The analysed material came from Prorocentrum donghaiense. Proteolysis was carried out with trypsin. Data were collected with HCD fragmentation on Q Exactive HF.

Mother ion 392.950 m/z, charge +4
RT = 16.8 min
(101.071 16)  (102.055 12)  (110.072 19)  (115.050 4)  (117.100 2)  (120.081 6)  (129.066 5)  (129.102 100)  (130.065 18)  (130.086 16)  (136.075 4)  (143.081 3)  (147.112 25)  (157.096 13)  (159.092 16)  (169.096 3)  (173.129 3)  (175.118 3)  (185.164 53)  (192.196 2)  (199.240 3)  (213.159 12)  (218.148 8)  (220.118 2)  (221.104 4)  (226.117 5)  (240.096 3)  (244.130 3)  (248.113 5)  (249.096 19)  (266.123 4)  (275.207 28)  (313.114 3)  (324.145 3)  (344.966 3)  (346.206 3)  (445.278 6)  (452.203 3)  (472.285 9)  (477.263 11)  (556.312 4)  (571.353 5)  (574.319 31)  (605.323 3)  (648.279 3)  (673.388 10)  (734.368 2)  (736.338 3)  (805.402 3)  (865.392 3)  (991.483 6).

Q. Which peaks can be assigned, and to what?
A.
101.071: imm Q
102.055: imm E
110.072: imm H
115.050: internal GG
129.102: a2
130.086: y1-17
147.112: y1
157.096: b2
159.092: imm W
244.130: internal DK
266.123: internal QH
275.207: y2
324.145: internal HW
452.203: internal QHW
477.263: y4
605.323: y5
734.368: y6
805.402: y7
991.483: y8

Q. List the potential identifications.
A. VGGVQHWAEQSDKK
Assignment confidence: 99%
Runners-up: none close